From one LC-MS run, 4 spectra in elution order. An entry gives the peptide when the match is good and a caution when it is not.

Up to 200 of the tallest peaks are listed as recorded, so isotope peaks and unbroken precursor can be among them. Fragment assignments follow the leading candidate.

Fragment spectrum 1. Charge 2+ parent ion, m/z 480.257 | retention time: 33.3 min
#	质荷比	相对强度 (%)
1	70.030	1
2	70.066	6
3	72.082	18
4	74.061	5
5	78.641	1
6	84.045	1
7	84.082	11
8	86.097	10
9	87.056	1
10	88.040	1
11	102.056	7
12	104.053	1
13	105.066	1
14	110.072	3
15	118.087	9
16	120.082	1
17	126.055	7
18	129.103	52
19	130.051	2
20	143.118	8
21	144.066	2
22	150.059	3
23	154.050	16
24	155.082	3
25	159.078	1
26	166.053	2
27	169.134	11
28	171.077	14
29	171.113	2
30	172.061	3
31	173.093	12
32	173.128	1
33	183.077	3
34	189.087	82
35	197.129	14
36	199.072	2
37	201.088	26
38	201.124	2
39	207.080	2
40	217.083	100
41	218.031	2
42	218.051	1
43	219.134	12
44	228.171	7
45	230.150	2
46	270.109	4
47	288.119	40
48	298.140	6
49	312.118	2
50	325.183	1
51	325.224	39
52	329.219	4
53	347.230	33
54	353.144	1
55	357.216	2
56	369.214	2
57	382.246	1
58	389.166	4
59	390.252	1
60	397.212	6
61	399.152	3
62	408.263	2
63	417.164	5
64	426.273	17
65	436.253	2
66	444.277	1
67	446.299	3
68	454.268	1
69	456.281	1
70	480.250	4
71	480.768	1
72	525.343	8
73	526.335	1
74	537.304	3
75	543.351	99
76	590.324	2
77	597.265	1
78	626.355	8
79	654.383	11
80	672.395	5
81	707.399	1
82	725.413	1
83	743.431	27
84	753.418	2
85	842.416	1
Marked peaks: 217.083 -> b(2); 543.351 -> y(5); 189.087 -> a(2); 288.119 -> b(3); 743.431 -> y(7); 201.088 -> internal-AE; 72.082 -> immonium V; 426.273 -> internal-ILQA; 173.093 -> internal-AE-CO; 654.383 -> y(6)-H2O; 86.097 -> immonium L/I; 118.087 -> y(1); 102.056 -> a(1); 672.395 -> y(6); 417.164 -> b(4); 270.109 -> b(3)-H2O; 389.166 -> a(4); 183.077 -> internal-AE-H2O; 399.152 -> b(4)-H2O; 199.072 -> b(2)-H2O; 171.113 -> y(2)-H2O; 159.078 -> internal-SA; 84.045 -> immonium E-H2O
Matches:
1. ESAEILQAV (50%)
2. other (50%)

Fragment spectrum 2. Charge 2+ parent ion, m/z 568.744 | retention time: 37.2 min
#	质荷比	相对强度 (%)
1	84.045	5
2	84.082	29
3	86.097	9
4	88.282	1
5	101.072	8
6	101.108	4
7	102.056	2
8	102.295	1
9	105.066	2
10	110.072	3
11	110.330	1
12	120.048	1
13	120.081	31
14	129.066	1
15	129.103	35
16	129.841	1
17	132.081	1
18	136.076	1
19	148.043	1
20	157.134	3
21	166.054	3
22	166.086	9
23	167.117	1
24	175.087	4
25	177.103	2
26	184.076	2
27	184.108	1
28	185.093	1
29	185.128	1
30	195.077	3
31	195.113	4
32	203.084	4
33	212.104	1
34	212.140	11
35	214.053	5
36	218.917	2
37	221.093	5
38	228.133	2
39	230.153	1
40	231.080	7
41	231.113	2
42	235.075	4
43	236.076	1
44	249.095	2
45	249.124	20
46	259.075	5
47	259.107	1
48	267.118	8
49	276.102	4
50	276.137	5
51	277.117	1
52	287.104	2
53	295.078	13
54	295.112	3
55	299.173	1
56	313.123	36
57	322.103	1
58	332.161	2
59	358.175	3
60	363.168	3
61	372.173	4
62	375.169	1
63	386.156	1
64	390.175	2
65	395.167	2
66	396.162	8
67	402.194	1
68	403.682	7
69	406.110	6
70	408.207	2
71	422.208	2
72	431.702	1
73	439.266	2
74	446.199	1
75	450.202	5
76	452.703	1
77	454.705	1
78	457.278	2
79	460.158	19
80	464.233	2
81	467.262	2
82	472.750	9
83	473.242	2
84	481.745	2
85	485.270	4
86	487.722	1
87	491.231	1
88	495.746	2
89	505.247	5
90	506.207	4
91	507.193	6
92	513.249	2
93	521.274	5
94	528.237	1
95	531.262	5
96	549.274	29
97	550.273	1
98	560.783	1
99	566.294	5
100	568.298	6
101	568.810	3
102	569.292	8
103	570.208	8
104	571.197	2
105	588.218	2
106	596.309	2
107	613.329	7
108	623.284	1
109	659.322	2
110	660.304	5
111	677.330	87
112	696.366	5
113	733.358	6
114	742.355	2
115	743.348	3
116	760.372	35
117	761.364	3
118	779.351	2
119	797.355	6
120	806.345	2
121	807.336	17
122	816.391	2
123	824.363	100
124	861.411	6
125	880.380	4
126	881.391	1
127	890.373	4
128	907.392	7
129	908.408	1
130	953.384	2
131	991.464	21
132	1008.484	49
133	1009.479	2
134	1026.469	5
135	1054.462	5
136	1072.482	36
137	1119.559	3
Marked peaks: no ion series assigned
Matches: no reliable match

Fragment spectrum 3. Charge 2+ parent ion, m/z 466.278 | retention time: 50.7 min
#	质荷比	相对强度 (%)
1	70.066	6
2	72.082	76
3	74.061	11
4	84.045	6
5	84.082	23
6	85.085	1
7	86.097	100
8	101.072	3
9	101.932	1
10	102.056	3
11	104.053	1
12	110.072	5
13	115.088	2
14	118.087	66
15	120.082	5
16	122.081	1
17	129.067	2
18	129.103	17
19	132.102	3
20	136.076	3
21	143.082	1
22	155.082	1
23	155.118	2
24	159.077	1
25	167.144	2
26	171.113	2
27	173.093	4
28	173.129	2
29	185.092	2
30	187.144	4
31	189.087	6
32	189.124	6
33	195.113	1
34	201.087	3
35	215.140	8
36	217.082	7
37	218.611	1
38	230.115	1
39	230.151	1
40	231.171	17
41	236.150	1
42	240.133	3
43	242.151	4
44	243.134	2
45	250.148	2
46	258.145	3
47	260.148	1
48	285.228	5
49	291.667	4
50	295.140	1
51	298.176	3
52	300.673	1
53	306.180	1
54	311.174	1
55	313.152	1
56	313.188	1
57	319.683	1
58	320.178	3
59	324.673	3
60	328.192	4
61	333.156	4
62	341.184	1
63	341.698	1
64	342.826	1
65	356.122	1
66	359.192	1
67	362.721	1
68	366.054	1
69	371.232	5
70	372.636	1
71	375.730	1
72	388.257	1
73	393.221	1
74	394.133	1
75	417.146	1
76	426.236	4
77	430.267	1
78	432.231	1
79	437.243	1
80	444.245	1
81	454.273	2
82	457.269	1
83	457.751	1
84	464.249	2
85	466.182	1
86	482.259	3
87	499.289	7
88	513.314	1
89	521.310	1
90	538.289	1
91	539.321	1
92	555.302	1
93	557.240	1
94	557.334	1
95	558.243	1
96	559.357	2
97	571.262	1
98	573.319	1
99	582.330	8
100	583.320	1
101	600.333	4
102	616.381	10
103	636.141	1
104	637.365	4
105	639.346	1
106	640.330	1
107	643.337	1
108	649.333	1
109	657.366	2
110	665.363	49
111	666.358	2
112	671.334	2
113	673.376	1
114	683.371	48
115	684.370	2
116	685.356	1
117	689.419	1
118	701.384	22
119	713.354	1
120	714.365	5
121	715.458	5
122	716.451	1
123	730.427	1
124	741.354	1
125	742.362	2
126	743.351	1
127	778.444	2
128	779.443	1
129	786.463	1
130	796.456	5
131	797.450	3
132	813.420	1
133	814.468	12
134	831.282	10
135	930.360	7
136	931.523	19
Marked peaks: 86.097 -> immonium L/I; 72.082 -> immonium V; 118.087 -> y(1); 683.371 -> b(6)-H2O; 84.082 -> immonium K-NH3; 701.384 -> b(6); 231.171 -> y(2); 814.468 -> b(7); 74.061 -> immonium T; 582.330 -> b(5)-H2O; 215.140 -> internal-TL; 499.289 -> b(4); 84.045 -> immonium E-H2O; 796.456 -> b(7)-H2O; 371.232 -> b(3); 600.333 -> b(5); 291.667 -> b(5)-H2O(2+); 187.144 -> internal-TL-CO; 242.151 -> internal-LQ; 101.072 -> immonium Q; 240.133 -> b(2)-H2O; 258.145 -> b(2); 102.056 -> immonium E; 482.259 -> b(4)-NH3; 250.148 -> b(4)(2+); 243.134 -> internal-EL; 684.370 -> b(6)-H2O iso1; 85.085 -> immonium K-NH3 iso1; 300.673 -> b(5)(2+); 230.151 -> a(2); 444.245 -> internal-LQTT; 230.115 -> internal-QT; 457.269 -> precursor-H2O(2+)
Matches:
1. KELQTTLV (95%)
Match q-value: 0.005; Organism: Homo sapiens

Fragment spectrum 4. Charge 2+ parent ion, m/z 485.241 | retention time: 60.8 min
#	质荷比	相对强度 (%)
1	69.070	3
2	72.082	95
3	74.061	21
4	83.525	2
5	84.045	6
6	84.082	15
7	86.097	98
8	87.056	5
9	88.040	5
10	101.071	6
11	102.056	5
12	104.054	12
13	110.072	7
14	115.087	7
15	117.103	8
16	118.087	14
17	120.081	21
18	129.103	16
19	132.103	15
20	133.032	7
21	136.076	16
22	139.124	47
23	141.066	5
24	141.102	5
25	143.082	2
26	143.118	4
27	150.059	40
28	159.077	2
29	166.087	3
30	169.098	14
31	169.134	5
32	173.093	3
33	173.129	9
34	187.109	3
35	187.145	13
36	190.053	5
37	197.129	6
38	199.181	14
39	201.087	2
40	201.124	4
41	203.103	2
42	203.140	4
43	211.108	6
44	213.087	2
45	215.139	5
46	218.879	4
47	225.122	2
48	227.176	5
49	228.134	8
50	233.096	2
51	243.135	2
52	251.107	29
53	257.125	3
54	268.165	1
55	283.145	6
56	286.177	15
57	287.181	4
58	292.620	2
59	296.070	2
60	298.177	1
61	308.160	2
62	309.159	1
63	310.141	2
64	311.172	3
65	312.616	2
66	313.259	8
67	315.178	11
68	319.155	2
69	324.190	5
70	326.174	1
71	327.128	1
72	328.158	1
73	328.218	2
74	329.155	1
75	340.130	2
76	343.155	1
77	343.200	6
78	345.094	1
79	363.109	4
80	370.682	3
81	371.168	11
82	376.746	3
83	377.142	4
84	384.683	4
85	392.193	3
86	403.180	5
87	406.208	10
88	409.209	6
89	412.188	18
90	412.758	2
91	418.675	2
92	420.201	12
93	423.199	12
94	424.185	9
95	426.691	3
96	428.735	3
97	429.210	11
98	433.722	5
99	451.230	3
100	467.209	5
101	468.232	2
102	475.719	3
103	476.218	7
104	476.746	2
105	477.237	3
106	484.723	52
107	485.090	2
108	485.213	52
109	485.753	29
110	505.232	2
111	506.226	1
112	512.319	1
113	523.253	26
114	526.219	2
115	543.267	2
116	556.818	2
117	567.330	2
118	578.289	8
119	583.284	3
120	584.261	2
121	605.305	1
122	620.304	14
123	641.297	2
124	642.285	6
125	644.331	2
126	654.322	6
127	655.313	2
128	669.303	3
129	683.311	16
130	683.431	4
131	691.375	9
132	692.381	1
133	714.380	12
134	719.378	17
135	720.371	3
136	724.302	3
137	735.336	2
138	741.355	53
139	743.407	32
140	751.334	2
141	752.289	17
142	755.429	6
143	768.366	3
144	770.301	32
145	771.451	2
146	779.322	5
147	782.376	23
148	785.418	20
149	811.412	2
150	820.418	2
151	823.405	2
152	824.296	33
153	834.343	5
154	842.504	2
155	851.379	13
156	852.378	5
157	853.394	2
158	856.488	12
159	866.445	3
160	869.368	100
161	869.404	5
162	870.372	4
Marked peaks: 72.082 -> immonium V; 150.059 -> y(1); 251.107 -> y(2); 523.253 -> b(5); 74.061 -> immonium T; 719.378 -> b(7); 620.304 -> b(6); 104.054 -> immonium M; 691.375 -> a(7); 197.129 -> b(2); 87.056 -> immonium N; 169.134 -> a(2); 88.040 -> immonium D; 311.172 -> b(3); 641.297 -> y(6)-H2O; 820.418 -> b(8); 233.096 -> y(2)-H2O; 506.226 -> b(5)-NH3; 692.381 -> a(7) iso1
Matches:
1. VPNPDPVTM (90%)
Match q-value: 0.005; Organism: Homo sapiens

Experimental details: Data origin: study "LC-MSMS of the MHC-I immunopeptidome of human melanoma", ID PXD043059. Source species: Homo sapiens. The study maps the MHC class I immunopeptidome of human melanoma to identify tumor antigens for immunotherapy. HLA class I-bound peptides were immunopurified and sequenced by LC-MS/MS, and the peptides were identified against sample-specific databases built from RNA-sequencing. The deposited runs come from several melanoma samples (cell lines or tumor tissues), each injected once or twice, with no treatment groups. Note that the peptides were measured with no protease digestion. Which instrument? orbitrap.